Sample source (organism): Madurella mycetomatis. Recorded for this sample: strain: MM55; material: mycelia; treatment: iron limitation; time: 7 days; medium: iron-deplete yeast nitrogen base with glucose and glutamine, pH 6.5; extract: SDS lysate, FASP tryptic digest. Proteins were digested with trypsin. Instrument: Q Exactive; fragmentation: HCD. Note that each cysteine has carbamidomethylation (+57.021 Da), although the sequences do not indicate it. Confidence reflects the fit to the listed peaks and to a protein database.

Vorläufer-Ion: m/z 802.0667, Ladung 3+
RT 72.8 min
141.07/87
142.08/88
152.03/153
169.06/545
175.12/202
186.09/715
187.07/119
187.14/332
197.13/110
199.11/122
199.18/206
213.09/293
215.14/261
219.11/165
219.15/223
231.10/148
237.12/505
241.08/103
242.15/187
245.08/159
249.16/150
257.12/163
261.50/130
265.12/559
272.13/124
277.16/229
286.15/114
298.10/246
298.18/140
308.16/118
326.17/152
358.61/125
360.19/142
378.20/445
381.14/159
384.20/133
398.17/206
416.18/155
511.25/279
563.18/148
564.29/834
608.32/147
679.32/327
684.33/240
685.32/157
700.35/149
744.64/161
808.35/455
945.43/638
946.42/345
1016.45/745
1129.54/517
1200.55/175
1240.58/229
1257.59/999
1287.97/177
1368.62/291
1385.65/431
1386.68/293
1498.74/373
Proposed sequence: GQETITYLLQGAIAHEDFAGNR, firm, 99%
PTMs: none; Formula: C105H162N30O35; Calculated monoisotopic mass: 2403.1819 Da; Precursor mass error: -1.5 ppm; Bonds covered: 12 of 21; Source protein: Pirin-like protein (MMYC01_201976, A0A175WF35); Location: 60-81; Organism: Madurella mycetomatis
Assignments:
mz,ion
175.12,y1
564.29,y5
679.32,y6
808.35,y7
945.43,y8
1016.45,y9
1129.54,y10
1257.59,y12
1385.65,y13
1498.74,y14
186.09,b2
416.18,b4
272.13,y2-NH3
1240.58,y12-NH3
1368.62,y13-NH3
684.33,y13-H2O^2
169.06,b2-NH3
298.10,b3-NH3
398.17,b4-H2O
511.25,b5-H2O
187.14,int. TI-CO
197.13,int. TI-H2O
213.09,int. ET-H2O
215.14,int. TI
219.11,int. FA
231.10,int. ET
237.12,int. TY-CO
242.15,int. LQ
245.08,int. ED
249.16,int. YL-CO
257.12,int. QGA
265.12,int. TY
277.16,int. YL
360.19,int. ITY-H2O
378.20,int. ITY